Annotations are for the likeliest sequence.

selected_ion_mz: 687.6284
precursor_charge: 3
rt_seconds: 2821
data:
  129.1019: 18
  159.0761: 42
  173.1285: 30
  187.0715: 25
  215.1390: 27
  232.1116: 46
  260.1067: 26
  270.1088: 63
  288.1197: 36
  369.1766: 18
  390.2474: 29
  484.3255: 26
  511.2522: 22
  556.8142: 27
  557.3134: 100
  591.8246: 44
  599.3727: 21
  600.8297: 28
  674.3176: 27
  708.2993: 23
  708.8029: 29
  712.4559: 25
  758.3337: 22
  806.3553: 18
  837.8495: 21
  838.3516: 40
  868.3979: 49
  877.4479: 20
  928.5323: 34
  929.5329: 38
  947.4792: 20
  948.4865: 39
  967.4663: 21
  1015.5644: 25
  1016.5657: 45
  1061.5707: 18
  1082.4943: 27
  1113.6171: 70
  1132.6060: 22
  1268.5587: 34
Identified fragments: 129.1019: y1-H2O | 159.0761: a2 | 187.0715: b2 | 270.1088: b3-H2O | 288.1197: b3 | 369.1766: b4-H2O | 511.2522: y5 | 674.3176: y6 | 708.2993: y13^2+ | 708.8029: y13^2+ isotope | 837.8495: y15^2+ | 838.3516: y15^2+ isotope | 868.3979: y8 | 967.4663: y9 | 1082.4943: y10 | 1268.5587: y12
Potential peptides:
#1 DATVC[Carbamidomethyl]VM[Oxidation]GEDVGHYGGSYK (confidence 0.99)
PTMs: carbamidomethylation on C5 and oxidation on M7 | Chemical formula: C86H129N23O32S2 | Monoisotopic mass: 2059.8615 Da | Error: +0.9 ppm | Backbone bonds with an ion: 10 of 18 | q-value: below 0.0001 | Organism: Pisum sativum | Measured neutral mass: 2059.863 Da

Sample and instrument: Sample: Lathyrus oleraceus. Sample details: material: chloroplast membrane fraction; extract: sucrose gradient membrane fraction, in-gel tryptic digest. Proteins were proteolysed with trypsin. Data acquired on Orbitrap Eclipse.